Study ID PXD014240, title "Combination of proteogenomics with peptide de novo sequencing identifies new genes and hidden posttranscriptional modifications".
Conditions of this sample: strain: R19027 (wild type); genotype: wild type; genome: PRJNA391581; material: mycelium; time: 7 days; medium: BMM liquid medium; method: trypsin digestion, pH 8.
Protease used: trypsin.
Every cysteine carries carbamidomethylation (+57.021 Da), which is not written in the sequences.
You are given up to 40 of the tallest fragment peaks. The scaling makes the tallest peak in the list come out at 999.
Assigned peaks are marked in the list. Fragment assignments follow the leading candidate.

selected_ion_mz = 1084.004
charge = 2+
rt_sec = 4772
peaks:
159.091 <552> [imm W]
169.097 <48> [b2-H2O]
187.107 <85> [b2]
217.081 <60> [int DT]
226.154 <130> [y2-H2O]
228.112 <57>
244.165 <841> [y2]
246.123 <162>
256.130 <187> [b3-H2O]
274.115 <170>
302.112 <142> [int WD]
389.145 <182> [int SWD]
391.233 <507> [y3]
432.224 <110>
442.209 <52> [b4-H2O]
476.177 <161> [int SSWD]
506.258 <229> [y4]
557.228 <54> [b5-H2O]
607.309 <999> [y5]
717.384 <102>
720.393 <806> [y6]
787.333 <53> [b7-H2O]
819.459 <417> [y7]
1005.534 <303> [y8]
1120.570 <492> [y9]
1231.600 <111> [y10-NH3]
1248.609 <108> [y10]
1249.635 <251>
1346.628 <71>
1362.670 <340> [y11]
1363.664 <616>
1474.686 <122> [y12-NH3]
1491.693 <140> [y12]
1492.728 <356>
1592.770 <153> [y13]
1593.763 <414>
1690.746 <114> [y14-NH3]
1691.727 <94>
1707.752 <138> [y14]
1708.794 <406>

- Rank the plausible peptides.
  VSSWDTENQDWVITDFPK (prob. 0.99)

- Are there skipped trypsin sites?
  None.

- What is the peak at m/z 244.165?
  For m/z 244.165, the assignment is y2: the last 2 residues (PK), charge 1+.

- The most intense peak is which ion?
  For m/z 607.309, the assignment is y5: the last 5 residues (TDFPK), charge 1+.